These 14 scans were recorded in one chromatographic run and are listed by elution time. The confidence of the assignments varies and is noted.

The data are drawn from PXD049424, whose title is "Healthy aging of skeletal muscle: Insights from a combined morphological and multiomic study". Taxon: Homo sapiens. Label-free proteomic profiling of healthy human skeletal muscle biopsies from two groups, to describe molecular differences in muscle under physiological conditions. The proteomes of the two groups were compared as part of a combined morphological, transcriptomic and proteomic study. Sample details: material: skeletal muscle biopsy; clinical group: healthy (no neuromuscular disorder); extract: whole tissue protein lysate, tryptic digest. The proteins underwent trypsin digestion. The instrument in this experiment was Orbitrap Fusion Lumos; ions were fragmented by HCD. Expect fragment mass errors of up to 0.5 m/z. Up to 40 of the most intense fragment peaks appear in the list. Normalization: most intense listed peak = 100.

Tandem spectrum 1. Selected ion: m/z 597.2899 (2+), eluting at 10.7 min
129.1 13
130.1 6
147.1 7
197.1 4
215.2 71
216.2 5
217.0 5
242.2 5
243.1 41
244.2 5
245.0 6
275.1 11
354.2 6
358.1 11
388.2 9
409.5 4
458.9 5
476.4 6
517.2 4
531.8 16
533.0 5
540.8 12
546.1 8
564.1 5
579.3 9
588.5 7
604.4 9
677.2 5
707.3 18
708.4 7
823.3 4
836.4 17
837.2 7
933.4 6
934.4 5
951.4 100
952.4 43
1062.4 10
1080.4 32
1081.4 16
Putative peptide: LEDECSELKK (near certain)
Formula: C49H84N12O20S; Calculated monoisotopic mass: 1192.5646 Da
Fragment assignments: 129.1 is y(1)-H2O+ | 147.1 is y(1)+ | 215.2 is a(2)+ | 243.1 is b(2)+ | 275.1 is y(2)+ | 354.2 is y(6)++ | 358.1 is b(3)+ | 388.2 is y(3)+ | 476.4 is y(8)++ | 517.2 is y(4)+ | 531.8 is y(9)-H2O++ | 540.8 is y(9)++ | 588.5 is p-H2O++ | 604.4 is y(5)+ | 677.2 is b(6)+ | 707.3 is y(6)+ | 708.4 is y(6)+ isotope | 836.4 is y(7)+ | 837.2 is y(7)+ isotope | 933.4 is y(8)-H2O+ | 951.4 is y(8)+ | 952.4 is y(8)+ isotope | 1062.4 is y(9)-H2O+ | 1080.4 is y(9)+ | 1081.4 is y(9)+ isotope

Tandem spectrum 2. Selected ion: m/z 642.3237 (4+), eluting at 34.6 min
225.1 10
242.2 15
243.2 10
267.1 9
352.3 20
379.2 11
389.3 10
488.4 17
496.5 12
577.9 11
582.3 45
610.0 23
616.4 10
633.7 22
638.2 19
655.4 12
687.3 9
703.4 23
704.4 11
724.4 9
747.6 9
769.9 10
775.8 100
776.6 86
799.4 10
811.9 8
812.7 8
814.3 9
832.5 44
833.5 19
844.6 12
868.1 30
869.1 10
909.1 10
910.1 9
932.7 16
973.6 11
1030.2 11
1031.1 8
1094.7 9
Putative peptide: KLQHELEEAEERADIAESQVNK (toss-up); alternatively HERPAGPGTPPPDSGPLAKDDR[Deamidated]AAR (long shot)
More than one peptide fits the precursor and some of the fragments.
Fragment assignments for the first candidate: 225.1 is b(2)-NH3+ | 242.2 is b(2)+ | 352.3 is b(3)-H2O+ | 488.4 is y(4)+ | 638.2 is p-H2O++++ | 775.8 is y(20)+++

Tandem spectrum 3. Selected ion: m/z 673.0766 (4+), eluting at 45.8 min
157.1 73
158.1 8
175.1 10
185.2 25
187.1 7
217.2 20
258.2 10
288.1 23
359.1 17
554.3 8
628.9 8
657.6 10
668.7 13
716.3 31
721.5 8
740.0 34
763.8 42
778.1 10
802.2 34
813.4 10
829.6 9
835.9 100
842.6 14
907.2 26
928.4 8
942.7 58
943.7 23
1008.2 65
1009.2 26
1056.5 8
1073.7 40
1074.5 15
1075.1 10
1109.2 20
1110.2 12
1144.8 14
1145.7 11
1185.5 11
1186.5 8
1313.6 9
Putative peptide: AITDAAMMAEELKKEQDTSAHLER via the M+1 peak (likely)
Fragment assignments: 157.1 is a(2)+ or y(1)-H2O+ | 175.1 is y(1)+ | 185.2 is b(2)+ | 258.2 is a(3)+ | 554.3 is y(4)+ | 628.9 is y(16)+++ | 657.6 is y(11)++ | 716.3 is y(18)+++ | 721.5 is y(12)++ | 740.0 is y(19)+++ | 763.8 is y(20)+++ | 778.1 is y(13)++ | 802.2 is y(21)+++ | 813.4 is y(7)+ | 835.9 is y(22)+++ | 842.6 is y(14)++ | 907.2 is y(15)++ | 928.4 is y(8)+ | 942.7 is y(16)++ | 1008.2 is y(17)++ | 1056.5 is y(9)+ | 1073.7 is y(18)++ | 1109.2 is y(19)++ | 1144.8 is y(20)++ | 1185.5 is y(10)+ | 1186.5 is y(10)+ isotope | 1313.6 is y(11)+

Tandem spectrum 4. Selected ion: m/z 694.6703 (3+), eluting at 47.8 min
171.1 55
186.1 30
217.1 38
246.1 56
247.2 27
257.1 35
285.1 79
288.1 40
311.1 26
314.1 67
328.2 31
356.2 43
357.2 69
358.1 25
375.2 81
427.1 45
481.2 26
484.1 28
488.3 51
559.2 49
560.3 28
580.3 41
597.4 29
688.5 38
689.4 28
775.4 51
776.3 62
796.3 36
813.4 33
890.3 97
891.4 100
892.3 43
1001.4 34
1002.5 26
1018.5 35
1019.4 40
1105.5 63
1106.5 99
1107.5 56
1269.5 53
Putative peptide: AVNAAGLSEYSQDSEAIEVK via the M+1 peak (toss-up); alternatively AVNAAGLSEYSQ[Deamidated]DSEAIEVK (long shot)
Either deamidation, or the instrument picked a heavier isotope.
Fragment assignments for the first candidate: 171.1 is b(2)+ | 246.1 is y(2)+ | 257.1 is a(3)+ | 285.1 is b(3)+ | 356.2 is b(4)+ | 375.2 is y(3)+ | 427.1 is b(5)+ | 484.1 is b(6)+ | 488.3 is y(4)+ | 559.2 is y(5)+ | 580.3 is b(7)-NH3+ | 597.4 is b(7)+ | 775.4 is y(7)+ | 796.3 is b(9)-NH3+ | 813.4 is b(9)+ | 890.3 is y(8)+ | 1018.5 is y(9)+ | 1105.5 is y(10)+

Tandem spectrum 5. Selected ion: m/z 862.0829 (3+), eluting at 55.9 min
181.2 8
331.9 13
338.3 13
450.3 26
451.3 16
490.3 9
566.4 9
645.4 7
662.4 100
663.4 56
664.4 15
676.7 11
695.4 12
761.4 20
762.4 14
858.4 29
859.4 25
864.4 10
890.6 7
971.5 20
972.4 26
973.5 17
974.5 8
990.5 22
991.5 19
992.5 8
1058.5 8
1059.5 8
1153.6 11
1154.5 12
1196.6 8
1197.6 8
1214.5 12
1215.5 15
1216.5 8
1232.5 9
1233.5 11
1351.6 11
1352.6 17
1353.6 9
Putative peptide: LSHIDEYISSSPTYQTVPDFQR via the M+1 peak (very likely)
Formula: C115H171N29O39; Calculated monoisotopic mass: 2582.2289 Da
Fragment assignments: 331.9 is y(5)++ | 338.3 is b(3)+ | 450.3 is y(3)+ | 566.4 is b(5)+ | 645.4 is y(5)-NH3+ | 662.4 is y(5)+ | 663.4 is y(5)+ isotope | 676.7 is y(11)++ | 695.4 is b(6)+ | 761.4 is y(6)+ | 858.4 is b(7)+ | 971.5 is b(8)+ | 972.4 is y(8)-H2O+ | 973.5 is y(8)-H2O+ isotope | 990.5 is y(8)+ | 1153.6 is y(9)+ | 1196.6 is b(21)-NH3++ or b(21)-H2O++ | 1232.5 is b(11)+ | 1351.6 is y(11)+

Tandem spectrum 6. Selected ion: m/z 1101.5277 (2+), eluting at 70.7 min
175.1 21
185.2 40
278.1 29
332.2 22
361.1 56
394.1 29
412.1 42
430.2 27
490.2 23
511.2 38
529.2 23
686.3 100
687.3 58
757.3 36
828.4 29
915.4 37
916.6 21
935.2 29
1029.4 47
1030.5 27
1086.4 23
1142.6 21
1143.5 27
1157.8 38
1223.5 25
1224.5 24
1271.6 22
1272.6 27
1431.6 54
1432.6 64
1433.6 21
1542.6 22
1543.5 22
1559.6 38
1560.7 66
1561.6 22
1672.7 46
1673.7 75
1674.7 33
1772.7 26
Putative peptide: EGATAVLQ[Deamidated]C[Carbamidomethyl]ELNSAAPVEWR (toss-up); alternatively EGATAVLQC[Carbamidomethyl]ELN[Deamidated]SAAPVEWR (long shot)
These differ only in where the modification sits.
Fragment assignments for the first candidate: 175.1 is y(1)+ | 361.1 is y(2)+ | 412.1 is b(5)-H2O+ | 430.2 is b(5)+ | 490.2 is y(3)+ | 511.2 is b(6)-H2O+ | 529.2 is b(6)+ | 686.3 is y(5)+ | 687.3 is y(5)+ isotope | 757.3 is y(6)+ | 828.4 is y(7)+ | 915.4 is y(8)+ | 916.6 is y(8)+ isotope | 1029.4 is y(9)+ | 1030.5 is y(9)+ isotope | 1142.6 is y(10)+ | 1271.6 is y(11)+ | 1431.6 is y(12)+ | 1542.6 is y(13)-H2O+ | 1543.5 is y(13)-H2O+ isotope | 1560.7 is y(13)+ | 1561.6 is y(13)+ isotope | 1673.7 is y(14)+ | 1674.7 is y(14)+ isotope | 1772.7 is y(15)+

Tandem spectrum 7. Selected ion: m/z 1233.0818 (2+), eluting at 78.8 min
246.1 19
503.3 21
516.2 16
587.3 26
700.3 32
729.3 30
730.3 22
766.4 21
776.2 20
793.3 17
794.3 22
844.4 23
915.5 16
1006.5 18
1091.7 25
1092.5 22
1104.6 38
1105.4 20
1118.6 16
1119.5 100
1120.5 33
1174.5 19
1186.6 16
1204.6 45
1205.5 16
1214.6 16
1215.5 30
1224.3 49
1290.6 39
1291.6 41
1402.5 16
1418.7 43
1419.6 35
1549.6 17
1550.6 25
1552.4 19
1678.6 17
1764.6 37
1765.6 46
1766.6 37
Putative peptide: KLETDISQMQ[Deamidated]GEMEDILQEAR (toss-up); alternatively KLETDISQMQGEMEDILQEAR via the M+1 peak (long shot)
Fragment assignments for the first candidate: 246.1 is y(2)+ | 503.3 is y(4)+ | 587.3 is b(5)+ | 700.3 is b(6)+ | 729.3 is y(6)+ | 776.2 is y(13)++ | 844.4 is y(7)+ | 915.5 is b(8)+ | 1104.6 is y(9)+ | 1105.4 is y(9)+ isotope | 1204.6 is a(11)+ | 1214.6 is b(11)-H2O+ | 1215.5 is b(11)-NH3+ or y(10)-H2O+ | 1224.3 is p-H2O++ | 1290.6 is y(11)+ | 1402.5 is y(12)-NH3+ | 1419.6 is y(12)+ | 1550.6 is y(13)+ | 1678.6 is y(14)+ | 1765.6 is y(15)+ | 1766.6 is y(15)+ isotope

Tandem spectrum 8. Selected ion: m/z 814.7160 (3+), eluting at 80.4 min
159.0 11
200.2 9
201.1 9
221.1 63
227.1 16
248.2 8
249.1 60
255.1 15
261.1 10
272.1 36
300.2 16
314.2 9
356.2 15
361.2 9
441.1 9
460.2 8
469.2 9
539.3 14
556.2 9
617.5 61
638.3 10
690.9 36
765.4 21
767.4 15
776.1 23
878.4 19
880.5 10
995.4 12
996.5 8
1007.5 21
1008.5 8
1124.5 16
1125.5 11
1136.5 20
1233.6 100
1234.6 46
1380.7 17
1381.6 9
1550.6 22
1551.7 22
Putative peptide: none found

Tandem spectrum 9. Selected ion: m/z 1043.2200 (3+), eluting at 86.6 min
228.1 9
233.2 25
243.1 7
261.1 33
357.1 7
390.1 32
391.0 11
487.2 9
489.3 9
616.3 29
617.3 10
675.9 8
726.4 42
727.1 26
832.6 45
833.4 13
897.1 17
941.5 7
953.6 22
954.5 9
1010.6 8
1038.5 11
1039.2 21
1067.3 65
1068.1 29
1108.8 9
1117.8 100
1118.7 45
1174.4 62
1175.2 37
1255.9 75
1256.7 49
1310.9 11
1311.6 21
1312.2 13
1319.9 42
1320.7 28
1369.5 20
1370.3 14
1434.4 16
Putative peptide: FLEVQYLTGGLIEPDTPGRVPLDEALQR via the M+1 peak (very likely)
Formula: C141H224N36O44; Calculated monoisotopic mass: 3125.6397 Da
Fragment assignments: 233.2 is a(2)+ | 243.1 is b(2)-H2O+ | 261.1 is b(2)+ | 357.1 is y(6)-H2O++ | 390.1 is b(3)+ | 391.0 is b(3)+ isotope | 487.2 is y(4)+ | 489.3 is b(4)+ | 616.3 is y(5)+ | 675.9 is y(12)++ | 726.4 is y(13)++ | 832.6 is y(15)++ | 897.1 is y(16)++ | 941.5 is y(8)+ | 953.6 is y(17)++ | 1038.5 is y(19)++ | 1067.3 is y(20)++ | 1108.8 is y(21)-H2O++ or b(10)+ | 1117.8 is y(21)++ | 1174.4 is y(22)++ | 1255.9 is y(23)++ | 1311.6 is b(24)-H2O++ or y(24)-NH3++ | 1319.9 is y(24)++ | 1369.5 is y(25)++

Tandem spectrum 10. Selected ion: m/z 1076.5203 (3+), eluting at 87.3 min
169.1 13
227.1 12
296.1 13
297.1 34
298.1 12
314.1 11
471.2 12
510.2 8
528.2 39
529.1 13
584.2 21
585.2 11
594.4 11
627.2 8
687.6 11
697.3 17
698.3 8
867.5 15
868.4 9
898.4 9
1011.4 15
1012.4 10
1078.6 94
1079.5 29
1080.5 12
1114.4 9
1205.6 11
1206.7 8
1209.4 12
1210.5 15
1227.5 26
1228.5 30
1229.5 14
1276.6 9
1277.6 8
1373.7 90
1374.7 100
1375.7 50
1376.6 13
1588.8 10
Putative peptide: IPEDEIWQSEPESVDVPAQPITTTFLER[Deamidated] (long shot); alternatively IPEDEIWQSEPESVDVPAQ[Deamidated]PITTTFLER (long shot)
These differ only in where the modification sits.
Fragment assignments for the first candidate: 584.2 is b(5)+ | 697.3 is b(6)+ | 698.3 is b(6)+ isotope | 868.4 is y(7)+ | 1011.4 is b(8)+ | 1012.4 is b(8)+ isotope | 1078.6 is y(9)+ | 1079.5 is y(9)+ isotope | 1209.4 is b(10)-H2O+ | 1210.5 is b(10)-NH3+ | 1227.5 is b(10)+ | 1374.7 is y(12)+ | 1375.7 is y(12)+ isotope | 1588.8 is y(14)+

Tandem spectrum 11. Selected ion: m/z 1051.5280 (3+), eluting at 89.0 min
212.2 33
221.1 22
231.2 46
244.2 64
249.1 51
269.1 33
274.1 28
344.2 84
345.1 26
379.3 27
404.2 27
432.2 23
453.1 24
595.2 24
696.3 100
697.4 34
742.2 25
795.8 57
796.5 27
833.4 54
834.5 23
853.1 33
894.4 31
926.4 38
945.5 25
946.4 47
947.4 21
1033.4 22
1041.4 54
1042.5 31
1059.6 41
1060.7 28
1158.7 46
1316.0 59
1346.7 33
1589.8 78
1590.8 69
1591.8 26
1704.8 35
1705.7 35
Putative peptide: FTLC[Carbamidomethyl]PNGYYFAIDPN[Deamidated]GYVLLHPNLQPK (toss-up); alternatively FTLC[Carbamidomethyl]PN[Deamidated]GYYFAIDPNGYVLLHPNLQPK (long shot); alternatively FTLC[Carbamidomethyl]PNGYYFAIDPNGYVLLHPNLQPK via the M+1 peak (long shot)
Fragment assignments for the first candidate: 221.1 is a(2)+ | 244.2 is y(2)+ | 249.1 is b(2)+ | 344.2 is b(3)-H2O+ | 696.3 is y(6)+ | 697.4 is y(6)+ isotope | 795.8 is y(14)++ | 833.4 is y(7)+ | 834.5 is y(7)+ isotope | 853.1 is y(15)++ | 945.5 is y(17)++ | 946.4 is y(8)+ | 947.4 is y(8)+ isotope | 1041.4 is y(9)-H2O+ | 1042.5 is y(9)-H2O+ isotope | 1059.6 is y(9)+ | 1060.7 is y(9)+ isotope | 1158.7 is y(10)+ | 1316.0 is y(23)++

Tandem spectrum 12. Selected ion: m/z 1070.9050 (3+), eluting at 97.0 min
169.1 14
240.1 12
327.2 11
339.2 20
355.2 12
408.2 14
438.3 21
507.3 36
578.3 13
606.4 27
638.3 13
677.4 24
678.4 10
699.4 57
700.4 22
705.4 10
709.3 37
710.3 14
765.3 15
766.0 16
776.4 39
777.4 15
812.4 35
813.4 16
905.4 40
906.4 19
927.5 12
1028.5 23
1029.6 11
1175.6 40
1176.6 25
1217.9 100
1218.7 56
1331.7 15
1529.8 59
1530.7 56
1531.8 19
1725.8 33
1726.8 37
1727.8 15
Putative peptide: VAPAPAAVVPPTGPGMAPVPTGVFTDIPISNIR via the M+1 peak (toss-up)
Fragment assignments: 240.1 is a(3)+ | 339.2 is b(4)+ | 408.2 is a(5)+ | 507.3 is b(6)+ | 578.3 is b(7)+ | 677.4 is b(8)+ | 678.4 is b(8)+ isotope | 699.4 is y(6)+ | 700.4 is y(6)+ isotope | 765.3 is y(14)++ | 776.4 is b(9)+ | 777.4 is b(9)+ isotope | 812.4 is y(7)+ | 813.4 is y(7)+ isotope | 927.5 is y(8)+ | 1028.5 is y(9)+ | 1029.6 is y(9)+ isotope | 1175.6 is y(10)+ | 1176.6 is y(10)+ isotope | 1217.9 is y(24)++ | 1331.7 is y(12)+ | 1529.8 is y(14)+ | 1530.7 is y(14)+ isotope | 1725.8 is y(16)+ | 1726.8 is y(16)+ isotope

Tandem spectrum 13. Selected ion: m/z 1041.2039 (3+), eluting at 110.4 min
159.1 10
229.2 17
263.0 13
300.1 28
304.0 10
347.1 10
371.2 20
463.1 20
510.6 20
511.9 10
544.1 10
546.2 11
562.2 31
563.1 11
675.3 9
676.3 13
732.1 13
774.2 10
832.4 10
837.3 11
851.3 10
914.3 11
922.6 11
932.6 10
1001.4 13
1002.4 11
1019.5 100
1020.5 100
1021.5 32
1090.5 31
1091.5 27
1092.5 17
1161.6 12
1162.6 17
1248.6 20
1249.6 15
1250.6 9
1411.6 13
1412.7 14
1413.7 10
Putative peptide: VEAVYVLGTYLWTDVYSAAPAGAQTFSLK via the M+1 peak (very likely)
Formula: C147H218N32O43; Calculated monoisotopic mass: 3119.5856 Da
Fragment assignments: 159.1 is immonium W | 229.2 is b(2)+ | 300.1 is b(3)+ | 347.1 is y(3)+ | 371.2 is a(4)+ | 544.1 is b(5)-H2O+ | 546.2 is y(11)++ | 562.2 is b(5)+ | 563.1 is b(5)+ isotope | 851.3 is y(8)+ | 932.6 is b(9)+ | 1019.5 is y(10)+ | 1090.5 is y(11)+ | 1091.5 is y(11)+ isotope | 1161.6 is y(12)+ | 1248.6 is y(13)+ | 1249.6 is y(13)+ isotope | 1411.6 is y(14)+ or y(26)++

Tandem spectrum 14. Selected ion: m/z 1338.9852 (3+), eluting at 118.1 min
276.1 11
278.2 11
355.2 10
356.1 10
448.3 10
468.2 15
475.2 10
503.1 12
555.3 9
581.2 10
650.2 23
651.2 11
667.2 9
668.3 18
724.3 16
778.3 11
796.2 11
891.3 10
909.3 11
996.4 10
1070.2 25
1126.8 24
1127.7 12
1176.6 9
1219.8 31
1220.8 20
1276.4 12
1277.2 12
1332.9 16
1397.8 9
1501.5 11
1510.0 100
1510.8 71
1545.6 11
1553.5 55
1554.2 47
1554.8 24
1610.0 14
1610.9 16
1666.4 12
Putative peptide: EEDFM[Oxidation]QLSPQELISVISNDSLNVEKEEAVFEAVMK via the M+1 peak (likely)
Fragment assignments: 278.2 is y(2)+ | 448.3 is y(4)+ | 503.1 is b(4)-H2O+ | 650.2 is b(5)-H2O+ | 651.2 is b(5)-H2O+ isotope | 668.3 is b(5)+ | 724.3 is y(6)+ | 778.3 is b(6)-H2O+ | 796.2 is b(6)+ | 891.3 is b(7)-H2O+ | 909.3 is b(7)+ | 996.4 is b(8)+ | 1070.2 is y(19)++ | 1126.8 is y(20)++ | 1219.8 is y(22)++ | 1276.4 is y(23)++ | 1510.0 is y(27)++ | 1553.5 is y(28)++ | 1610.0 is y(29)++